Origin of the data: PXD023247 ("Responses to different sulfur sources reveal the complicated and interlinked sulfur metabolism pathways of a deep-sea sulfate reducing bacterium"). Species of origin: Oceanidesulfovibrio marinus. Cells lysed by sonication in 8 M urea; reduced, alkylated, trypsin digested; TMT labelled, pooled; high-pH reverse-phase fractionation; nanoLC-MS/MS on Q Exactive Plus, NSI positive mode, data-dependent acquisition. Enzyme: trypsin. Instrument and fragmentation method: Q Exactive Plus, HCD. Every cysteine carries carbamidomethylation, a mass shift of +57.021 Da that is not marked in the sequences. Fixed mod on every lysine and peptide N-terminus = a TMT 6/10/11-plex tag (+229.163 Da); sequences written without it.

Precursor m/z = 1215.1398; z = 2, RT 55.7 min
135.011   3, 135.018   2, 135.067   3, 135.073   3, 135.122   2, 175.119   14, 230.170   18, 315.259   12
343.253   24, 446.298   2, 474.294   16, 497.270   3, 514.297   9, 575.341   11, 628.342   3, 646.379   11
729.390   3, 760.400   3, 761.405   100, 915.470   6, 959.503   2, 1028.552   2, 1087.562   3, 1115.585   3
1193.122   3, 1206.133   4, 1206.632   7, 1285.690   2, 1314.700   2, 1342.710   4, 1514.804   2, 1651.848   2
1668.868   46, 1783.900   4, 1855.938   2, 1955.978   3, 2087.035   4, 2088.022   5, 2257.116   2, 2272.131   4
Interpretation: IMTADPTQGGLSLWTNPLER [99%]
Backbone bonds with an ion: 15 of 19 | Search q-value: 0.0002 | Protein match: Uncharacterized protein (E8L03_02255, A0ABX6NBU6) | Position in protein: 100-119 | Organism: Oceanidesulfovibrio marinus | Residues whose order the peaks leave open: P6-T7, G10-L11, P17-E19
Annotation: y1 175.119, whole tag 230.170, a1 315.259, b1 343.253, a2 446.298, b2 474.294, y4-NH3 497.270, y4 514.297, b3 575.341, y5 628.342, b4 646.379, y6 729.390, b5 761.405, y7 915.470, b7 959.503, y8 1028.552, b8 1087.562, y9 1115.585, precursor-H2O²⁺ 1206.133, precursor-NH3²⁺ 1206.632, y11 1285.690, b11 1314.700, y12 1342.710, b13 1514.804, y15-NH3 1651.848, y15 1668.868, y16 1783.900, y18 1955.978, y19 2087.035, y19+i 2088.022